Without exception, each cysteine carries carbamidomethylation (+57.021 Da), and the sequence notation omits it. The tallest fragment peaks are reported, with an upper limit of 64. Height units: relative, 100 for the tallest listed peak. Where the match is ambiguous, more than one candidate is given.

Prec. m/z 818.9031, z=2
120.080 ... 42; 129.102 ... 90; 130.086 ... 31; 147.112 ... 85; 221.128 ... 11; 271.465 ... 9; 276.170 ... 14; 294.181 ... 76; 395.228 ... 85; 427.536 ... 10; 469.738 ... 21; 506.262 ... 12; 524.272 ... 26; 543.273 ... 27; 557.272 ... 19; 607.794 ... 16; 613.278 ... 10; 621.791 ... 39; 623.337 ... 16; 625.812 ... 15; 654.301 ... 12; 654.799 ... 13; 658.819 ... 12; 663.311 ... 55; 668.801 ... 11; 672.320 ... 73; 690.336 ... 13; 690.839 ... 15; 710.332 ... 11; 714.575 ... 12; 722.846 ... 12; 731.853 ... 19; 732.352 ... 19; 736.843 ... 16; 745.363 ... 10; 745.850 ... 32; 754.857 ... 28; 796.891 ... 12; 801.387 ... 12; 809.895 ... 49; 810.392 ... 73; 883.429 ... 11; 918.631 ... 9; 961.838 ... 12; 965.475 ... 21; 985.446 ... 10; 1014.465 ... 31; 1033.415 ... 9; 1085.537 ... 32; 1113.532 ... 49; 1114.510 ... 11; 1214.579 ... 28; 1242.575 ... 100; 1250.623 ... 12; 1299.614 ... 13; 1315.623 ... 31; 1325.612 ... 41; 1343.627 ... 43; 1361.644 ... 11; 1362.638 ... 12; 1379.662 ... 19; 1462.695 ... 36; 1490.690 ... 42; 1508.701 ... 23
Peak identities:
- 120.08: immonium F
- 129.10: y1-H2O
- 130.09: y1-NH3
- 147.11: y1
- 276.17: y2-H2O
- 294.18: y2
- 395.23: y3
- 506.26: y4-H2O
- 524.27: y4
- 557.27: b9^2+
- 613.28: b10-NH3^2+
- 621.79: b10^2+
- 623.34: y5
- 625.81: y10^2+
- 663.31: b11-H2O^2+
- 690.34: y11^2+
- 690.84: y11^2+ M+1
- 736.84: b12-H2O^2+
- 745.85: b12^2+
- 754.86: y12^2+
- 809.90: prec-H2O^2+
- 810.39: prec-NH3^2+
- 883.43: b7
- 965.48: y8
- 1014.47: b8
- 1085.54: a9
- 1113.53: b9
- 1214.58: a10
- 1242.58: b10
- 1250.62: y10
- 1315.62: a11
- 1325.61: b11-H2O
- 1343.63: b11
- 1361.64: y11-H2O
- 1362.64: y11-NH3
- 1379.66: y11
- 1462.70: a12
- 1490.69: b12
- 1508.70: y12
Peptide: KEEERPNMVETFK
How sure: 0.99
Modified residues: none
Elemental formula: C70H113N19O24S
Error: -0.6 ppm
Explained intensity: 78%
Cleavages seen: 10 of 12
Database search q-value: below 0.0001
Stretches of unproven order: E4-R5, P6-N7

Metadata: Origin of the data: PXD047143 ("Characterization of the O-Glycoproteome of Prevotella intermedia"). The sample derives from Prevotella intermedia ATCC 25611 = DSM 20706. Protease for the digest: trypsin. Analysis was carried out on Orbitrap Fusion Lumos.